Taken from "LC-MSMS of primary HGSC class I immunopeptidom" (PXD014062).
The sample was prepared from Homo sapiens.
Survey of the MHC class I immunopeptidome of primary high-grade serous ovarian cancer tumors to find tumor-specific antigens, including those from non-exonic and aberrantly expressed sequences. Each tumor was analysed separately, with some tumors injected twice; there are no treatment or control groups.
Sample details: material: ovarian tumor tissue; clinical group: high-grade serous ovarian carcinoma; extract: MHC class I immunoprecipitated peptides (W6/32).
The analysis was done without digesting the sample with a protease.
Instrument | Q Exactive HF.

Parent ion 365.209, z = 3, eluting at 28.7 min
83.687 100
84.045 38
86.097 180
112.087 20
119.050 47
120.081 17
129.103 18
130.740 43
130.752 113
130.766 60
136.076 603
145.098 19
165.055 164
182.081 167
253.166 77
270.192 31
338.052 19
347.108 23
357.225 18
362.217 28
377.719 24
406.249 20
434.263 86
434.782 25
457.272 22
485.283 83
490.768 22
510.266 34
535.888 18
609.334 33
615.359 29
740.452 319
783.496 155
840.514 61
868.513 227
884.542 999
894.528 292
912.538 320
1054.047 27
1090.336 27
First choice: LRSQVRATY
Confidence: high, 99%
Modifications: none
Elemental formula: C47H80N16O14
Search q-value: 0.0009
Protein: Collagen alpha-3(VI) chain (COL6A3, P12111)
Observed mass: 1092.605 Da
Assignments:
y1 182.081
y4 510.266
y5 609.334
y8^2 490.768
b2 270.192
b3 357.225
b4 485.283
b6 740.452
b7^2 406.249
b8 912.538
b2-NH3 253.166
b6-NH3^2 362.217
b8-H2O 894.528
a8 884.542
imm. Q-NH3 84.045
imm. L/I 86.097
imm. R-NH3 112.087
imm. Y 136.076